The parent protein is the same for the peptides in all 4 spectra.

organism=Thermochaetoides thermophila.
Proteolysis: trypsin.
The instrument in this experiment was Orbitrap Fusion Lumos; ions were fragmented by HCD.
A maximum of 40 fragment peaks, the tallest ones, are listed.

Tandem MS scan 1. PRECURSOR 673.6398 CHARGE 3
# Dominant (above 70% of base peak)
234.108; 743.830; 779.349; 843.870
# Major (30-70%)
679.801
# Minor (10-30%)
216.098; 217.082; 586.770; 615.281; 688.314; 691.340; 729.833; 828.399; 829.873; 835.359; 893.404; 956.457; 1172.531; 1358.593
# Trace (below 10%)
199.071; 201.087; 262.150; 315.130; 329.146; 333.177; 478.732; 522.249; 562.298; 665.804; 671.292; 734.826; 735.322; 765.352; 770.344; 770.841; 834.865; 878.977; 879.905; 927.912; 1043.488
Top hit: RYLEEHQSEGEQAEVSQ (99%)
Fragment assignments:
m/z 234.108: y_2
m/z 333.177: y_3
m/z 562.298: b_4
m/z 691.340: b_5
m/z 828.399: b_6
m/z 956.457: b_7
m/z 478.732: b_7++
m/z 1043.488: b_8
m/z 522.249: b_8++
m/z 1172.531: b_9
m/z 586.770: b_9++
m/z 615.281: b_10++
m/z 1358.593: b_11
m/z 679.801: b_11++
m/z 743.830: b_12++
m/z 779.349: b_13++
m/z 843.870: b_14++
m/z 893.404: b_15++
m/z 216.098: y_2-H2O
m/z 217.082: y_2-NH3
m/z 671.292: b_11-NH3++
m/z 734.826: b_12-H2O++
m/z 735.322: b_12-NH3++
m/z 770.344: b_13-H2O++
m/z 770.841: b_13-NH3++
m/z 834.865: b_14-H2O++
m/z 835.359: b_14-NH3++
m/z 927.912: b_16-H2O++
m/z 201.087: internal AE
m/z 315.130: internal GEQ
m/z 329.146: internal EQA

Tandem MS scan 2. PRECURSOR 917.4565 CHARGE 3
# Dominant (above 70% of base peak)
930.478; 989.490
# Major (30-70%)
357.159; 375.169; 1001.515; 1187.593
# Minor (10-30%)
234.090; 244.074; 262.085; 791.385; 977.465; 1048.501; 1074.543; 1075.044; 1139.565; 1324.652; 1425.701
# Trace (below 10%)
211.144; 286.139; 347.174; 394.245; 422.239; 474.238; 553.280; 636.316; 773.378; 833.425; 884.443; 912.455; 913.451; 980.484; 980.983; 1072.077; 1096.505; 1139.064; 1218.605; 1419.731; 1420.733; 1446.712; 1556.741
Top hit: C[Carbamidomethyl]TIVEGLPGGPIMTHWAPPFQGTQR (99%)
Fragment assignments:
m/z 833.425: y_7
m/z 930.478: y_8
m/z 1001.515: y_9
m/z 1187.593: y_10
m/z 1324.652: y_11
m/z 1425.701: y_12
m/z 1556.741: y_13
m/z 912.455: y_16++
m/z 989.490: y_18++
m/z 1074.543: y_20++
m/z 1139.064: y_21++
m/z 262.085: b_2
m/z 375.169: b_3
m/z 474.238: b_4
m/z 773.378: b_7
m/z 913.451: y_8-NH3
m/z 980.484: y_18-H2O++
m/z 980.983: y_18-NH3++
m/z 244.074: b_2-H2O
m/z 357.159: b_3-H2O
m/z 234.090: a_2
m/z 347.174: a_3
m/z 211.144: internal LP
m/z 286.139: internal VEG
m/z 422.239: internal PGGPI
m/z 553.280: internal PGGPIM
m/z 1075.044: y_20++ isotope
m/z 1139.565: y_21++ isotope

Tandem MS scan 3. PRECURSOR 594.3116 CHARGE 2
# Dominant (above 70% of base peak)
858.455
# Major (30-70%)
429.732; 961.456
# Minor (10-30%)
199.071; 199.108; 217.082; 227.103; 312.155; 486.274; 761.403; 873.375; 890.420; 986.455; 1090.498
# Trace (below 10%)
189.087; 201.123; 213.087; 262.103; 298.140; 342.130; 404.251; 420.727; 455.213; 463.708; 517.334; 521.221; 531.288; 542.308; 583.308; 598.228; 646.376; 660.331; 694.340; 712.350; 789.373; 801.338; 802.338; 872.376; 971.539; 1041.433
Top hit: DTLPDELKEK (99%)
Fragment assignments:
m/z 404.251: y_3
m/z 517.334: y_4
m/z 646.376: y_5
m/z 761.403: y_6
m/z 858.455: y_7
m/z 429.732: y_7++
m/z 971.539: y_8
m/z 486.274: y_8++
m/z 217.082: b_2
m/z 420.727: y_7-H2O++
m/z 199.071: b_2-H2O
m/z 312.155: b_3-H2O
m/z 189.087: a_2
m/z 213.087: internal PD
m/z 342.130: internal PDE
m/z 455.213: internal LPDE
m/z 583.308: internal PDELK
m/z 712.350: internal PDELKE

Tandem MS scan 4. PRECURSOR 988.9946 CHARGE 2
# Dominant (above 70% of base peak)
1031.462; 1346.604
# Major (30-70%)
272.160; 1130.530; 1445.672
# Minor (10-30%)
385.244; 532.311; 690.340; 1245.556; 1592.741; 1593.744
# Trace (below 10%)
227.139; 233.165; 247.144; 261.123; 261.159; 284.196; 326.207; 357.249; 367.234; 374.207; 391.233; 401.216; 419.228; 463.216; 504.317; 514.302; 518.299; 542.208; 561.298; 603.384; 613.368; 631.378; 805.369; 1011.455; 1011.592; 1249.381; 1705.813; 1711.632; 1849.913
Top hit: TGLLFVTDVPEDEASVER (99%)
Fragment assignments:
m/z 561.298: y_5
m/z 690.340: y_6
m/z 805.369: y_7
m/z 1031.462: y_9
m/z 1130.530: y_10
m/z 1245.556: y_11
m/z 1346.604: y_12
m/z 1445.672: y_13
m/z 1592.741: y_14
m/z 1705.813: y_15
m/z 272.160: b_3
m/z 385.244: b_4
m/z 532.311: b_5
m/z 631.378: b_6
m/z 367.234: b_4-H2O
m/z 514.302: b_5-H2O
m/z 613.368: b_6-H2O
m/z 357.249: a_4
m/z 504.317: a_5
m/z 603.384: a_6
m/z 233.165: internal LF-CO
m/z 247.144: internal FV
m/z 261.159: internal LF
m/z 284.196: internal GLL
m/z 463.216: internal FVTD
m/z 542.208: internal PEDEA
m/z 1593.744: y_14 isotope

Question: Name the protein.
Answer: Gamma-butyrobetaine hydroxylase-like protein (CTHT_0019990, G0S378, Chaetomium thermophilum).

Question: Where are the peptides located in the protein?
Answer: TGLLFVTDVPEDEASVER (302-319), CTIVEGLPGGPIMTHWAPPFQGTQR (428-452), DTLPDELKEK (560-569), RYLEEHQSEGEQAEVSQ (601-617).

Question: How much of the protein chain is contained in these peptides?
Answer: 70 of 617 residues covered (11%).